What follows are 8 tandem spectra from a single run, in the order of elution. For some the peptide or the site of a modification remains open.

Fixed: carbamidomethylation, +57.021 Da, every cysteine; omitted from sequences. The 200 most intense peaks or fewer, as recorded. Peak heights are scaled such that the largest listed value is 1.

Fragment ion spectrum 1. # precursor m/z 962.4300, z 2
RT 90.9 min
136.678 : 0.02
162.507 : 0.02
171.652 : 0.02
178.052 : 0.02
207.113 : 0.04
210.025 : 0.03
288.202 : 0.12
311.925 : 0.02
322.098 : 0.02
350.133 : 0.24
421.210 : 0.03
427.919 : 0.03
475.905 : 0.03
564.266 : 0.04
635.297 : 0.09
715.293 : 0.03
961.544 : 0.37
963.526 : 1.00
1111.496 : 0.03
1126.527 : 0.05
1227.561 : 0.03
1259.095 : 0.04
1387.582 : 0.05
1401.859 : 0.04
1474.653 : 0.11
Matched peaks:
  564.266 y6
  635.297 y7
  1126.527 y12
  1227.561 y13
  1474.653 y15
  350.133 b3
  207.113 a2
Candidates:
1. SFDVSCTGSTFVAADSSGK with an M+1 precursor, highly likely

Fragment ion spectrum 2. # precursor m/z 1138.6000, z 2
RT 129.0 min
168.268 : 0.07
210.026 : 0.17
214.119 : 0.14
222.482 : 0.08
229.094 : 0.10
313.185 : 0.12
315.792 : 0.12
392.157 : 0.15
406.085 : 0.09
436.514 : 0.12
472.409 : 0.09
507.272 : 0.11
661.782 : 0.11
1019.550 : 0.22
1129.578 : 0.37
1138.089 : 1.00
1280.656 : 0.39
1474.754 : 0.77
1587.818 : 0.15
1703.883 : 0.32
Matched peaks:
  507.272 y4
  1280.656 y12
  1474.754 y14
  1587.818 y15
  214.119 b2
  313.185 b3
  1129.578 prec-NH3 2+
  1138.089 prec 2+
Candidates:
1. NVVFLDIGHSSTQASLVAFNR with an M+1 precursor, highly likely

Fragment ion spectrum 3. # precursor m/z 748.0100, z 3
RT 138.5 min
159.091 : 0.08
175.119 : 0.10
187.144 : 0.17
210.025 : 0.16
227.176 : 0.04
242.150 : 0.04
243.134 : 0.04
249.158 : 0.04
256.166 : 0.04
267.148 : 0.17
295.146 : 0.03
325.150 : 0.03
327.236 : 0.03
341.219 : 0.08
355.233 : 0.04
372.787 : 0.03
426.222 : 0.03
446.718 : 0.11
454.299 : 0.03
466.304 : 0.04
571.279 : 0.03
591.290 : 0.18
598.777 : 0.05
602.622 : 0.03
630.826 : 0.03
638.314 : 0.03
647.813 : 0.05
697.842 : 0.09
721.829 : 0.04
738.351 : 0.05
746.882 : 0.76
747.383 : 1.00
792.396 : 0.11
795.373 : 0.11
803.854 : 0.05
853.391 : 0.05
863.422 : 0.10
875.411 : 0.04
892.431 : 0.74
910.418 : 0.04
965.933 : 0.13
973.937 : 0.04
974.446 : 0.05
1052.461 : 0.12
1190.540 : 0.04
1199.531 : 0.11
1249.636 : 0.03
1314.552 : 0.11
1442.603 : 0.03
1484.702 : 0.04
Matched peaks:
  175.119 y1
  591.290 y4
  738.351 y5
  795.373 y6
  892.431 y7
  446.718 y7 2+
  1052.461 y8
  1199.531 y9
  1314.552 y10
  721.829 y11 2+
  910.418 y14 2+
  295.146 b2
  1190.540 b9
  875.411 y7-NH3
  965.933 y15-NH3 2+
  267.148 a2
  159.091 immonium W
Candidates:
1. FFQN(deam)VYKDFCPGFWTER, more likely than not
2. FFQNVYKDFCPGFWTER with an M+1 precursor, less likely
Either deamidation, or the instrument picked a heavier isotope.

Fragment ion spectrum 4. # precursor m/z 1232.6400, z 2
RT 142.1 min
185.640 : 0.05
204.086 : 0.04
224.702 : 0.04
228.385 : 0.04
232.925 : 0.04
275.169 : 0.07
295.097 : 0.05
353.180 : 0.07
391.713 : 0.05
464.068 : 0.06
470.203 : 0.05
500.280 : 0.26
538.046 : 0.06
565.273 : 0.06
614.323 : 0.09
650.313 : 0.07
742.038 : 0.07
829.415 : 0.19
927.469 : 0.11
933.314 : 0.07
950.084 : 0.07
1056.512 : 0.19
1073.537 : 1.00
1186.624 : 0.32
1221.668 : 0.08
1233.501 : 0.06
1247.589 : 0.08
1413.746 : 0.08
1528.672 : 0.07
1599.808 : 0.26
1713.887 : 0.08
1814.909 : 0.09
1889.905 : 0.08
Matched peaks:
  275.169 y2
  500.280 y4
  614.323 y5
  829.415 y7
  1073.537 y9
  1186.624 y10
  1413.746 y12
  1599.808 y14
  650.313 b6
  1056.512 y9-NH3
Candidates:
1. SVTTFNTLGENILPFSQNPQKQ with an M+1 precursor, highly likely

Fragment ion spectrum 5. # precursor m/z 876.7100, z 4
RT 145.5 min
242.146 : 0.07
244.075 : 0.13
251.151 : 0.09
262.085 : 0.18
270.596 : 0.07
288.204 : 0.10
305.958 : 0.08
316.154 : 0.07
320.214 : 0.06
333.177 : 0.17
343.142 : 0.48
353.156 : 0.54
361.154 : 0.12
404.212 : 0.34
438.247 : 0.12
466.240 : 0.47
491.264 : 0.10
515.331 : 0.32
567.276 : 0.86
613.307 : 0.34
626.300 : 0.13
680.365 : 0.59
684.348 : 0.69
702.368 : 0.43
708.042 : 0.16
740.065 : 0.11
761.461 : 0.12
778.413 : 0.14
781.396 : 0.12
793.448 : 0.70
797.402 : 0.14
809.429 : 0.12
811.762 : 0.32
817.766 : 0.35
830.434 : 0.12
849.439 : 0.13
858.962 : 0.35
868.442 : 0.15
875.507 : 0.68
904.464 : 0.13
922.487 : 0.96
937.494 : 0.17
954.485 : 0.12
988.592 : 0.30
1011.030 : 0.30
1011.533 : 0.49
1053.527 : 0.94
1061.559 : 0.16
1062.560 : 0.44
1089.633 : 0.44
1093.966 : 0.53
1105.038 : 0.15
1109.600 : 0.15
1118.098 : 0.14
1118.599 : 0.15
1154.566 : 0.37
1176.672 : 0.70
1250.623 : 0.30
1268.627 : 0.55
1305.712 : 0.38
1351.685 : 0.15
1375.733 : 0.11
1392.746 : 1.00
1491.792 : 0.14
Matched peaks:
  333.177 y3
  404.212 y4
  567.276 y5
  680.365 y6
  793.448 y7
  922.487 y8
  1053.527 y9
  1154.566 y10
  1268.627 y11
  353.156 b3
  466.240 b4
  613.307 b5
  684.348 b6
  781.396 b7
  491.264 b9 2+
  1375.733 b12
  937.494 b17 2+
  1011.030 b18 2+
  1061.559 b19 2+
  708.042 b19 3+
  1118.098 b20 2+
  316.154 y3-NH3
  904.464 y8-H2O
  1250.623 y11-H2O
  626.300 y11-NH3 2+
  1109.600 b20-NH3 2+
  438.247 a4
  251.151 internal-HL
  1011.533 b18 2+ iso1
  1118.599 b20 2+ iso1
Candidates:
1. SQHLFAPISEKHQLVSAFTLNTMELIYAGEK with an M+1 precursor, almost certain

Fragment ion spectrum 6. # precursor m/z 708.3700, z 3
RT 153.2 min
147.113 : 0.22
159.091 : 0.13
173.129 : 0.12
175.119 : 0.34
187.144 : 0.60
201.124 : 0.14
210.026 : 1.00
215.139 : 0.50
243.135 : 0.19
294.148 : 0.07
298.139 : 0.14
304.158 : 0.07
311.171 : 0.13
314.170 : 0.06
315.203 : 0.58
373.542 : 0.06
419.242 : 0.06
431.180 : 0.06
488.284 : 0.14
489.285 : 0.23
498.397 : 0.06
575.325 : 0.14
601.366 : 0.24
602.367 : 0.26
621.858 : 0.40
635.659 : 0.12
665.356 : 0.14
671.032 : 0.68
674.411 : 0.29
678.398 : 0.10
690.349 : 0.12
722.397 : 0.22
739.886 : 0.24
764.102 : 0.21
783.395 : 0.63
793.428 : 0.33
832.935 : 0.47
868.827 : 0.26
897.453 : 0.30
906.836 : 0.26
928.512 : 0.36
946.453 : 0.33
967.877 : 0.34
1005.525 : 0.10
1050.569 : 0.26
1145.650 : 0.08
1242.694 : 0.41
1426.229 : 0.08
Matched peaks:
  175.119 y1
  575.325 y4
  722.397 y5
  793.428 y6
  1050.569 y8
  690.349 y11 2+
  739.886 y12 2+
  783.395 y13 2+
  832.935 y14 2+
  897.453 y15 2+
  201.124 b2
  311.171 b3-H2O
  173.129 a2
  159.091 immonium W
Candidates:
1. LSQEVSVDDVEKAFTLWR with an M+1 precursor, almost certain

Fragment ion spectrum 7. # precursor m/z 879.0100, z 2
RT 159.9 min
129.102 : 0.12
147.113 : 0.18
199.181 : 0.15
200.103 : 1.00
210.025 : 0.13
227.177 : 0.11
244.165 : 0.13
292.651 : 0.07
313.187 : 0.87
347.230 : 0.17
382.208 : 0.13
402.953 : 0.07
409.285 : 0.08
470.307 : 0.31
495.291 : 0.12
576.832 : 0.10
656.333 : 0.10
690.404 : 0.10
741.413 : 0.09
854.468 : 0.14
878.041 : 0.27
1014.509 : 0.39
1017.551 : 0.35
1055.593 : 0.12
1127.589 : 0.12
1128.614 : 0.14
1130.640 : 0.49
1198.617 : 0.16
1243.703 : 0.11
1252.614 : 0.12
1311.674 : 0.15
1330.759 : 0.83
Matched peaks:
  147.113 y1
  347.230 y3
  690.404 y6
  1017.551 y9
  1130.640 y10
  1330.759 y12
  200.103 b2
  313.187 b3
  129.102 y1-H2O
  495.291 b5-H2O
  199.181 internal-LI-CO
  227.177 internal-LI
Candidates:
1. AQLISILNNVETISLK with an M+1 precursor, almost certain

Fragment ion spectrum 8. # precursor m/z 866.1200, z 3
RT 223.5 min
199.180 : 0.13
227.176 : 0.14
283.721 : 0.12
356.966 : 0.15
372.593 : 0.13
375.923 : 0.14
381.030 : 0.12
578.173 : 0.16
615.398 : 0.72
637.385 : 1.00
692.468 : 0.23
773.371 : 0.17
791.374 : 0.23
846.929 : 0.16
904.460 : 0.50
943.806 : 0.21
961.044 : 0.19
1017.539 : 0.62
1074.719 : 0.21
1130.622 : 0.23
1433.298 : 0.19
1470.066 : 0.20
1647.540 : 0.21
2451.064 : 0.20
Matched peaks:
  791.374 y6
  904.460 y7
  1017.539 y8
  1130.622 y9
  773.371 b7-NH3
Candidates:
1. QISLSNFSFNDVLIILQCLNEK with an M+1 precursor, less likely
2. QISLSN(deam)FSFNDVLIILQCLNEK, less likely
3. QISLSNFSFN(deam)DVLIILQCLNEK, less likely
Either deamidation, or the instrument picked a heavier isotope.

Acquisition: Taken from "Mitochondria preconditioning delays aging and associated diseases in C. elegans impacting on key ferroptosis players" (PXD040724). The material is from Caenorhabditis elegans. Conditions of this sample: material: whole worms; extract: tryptic digest of worm lysate. Digestion enzyme: trypsin. MS/MS acquired on Q Exactive.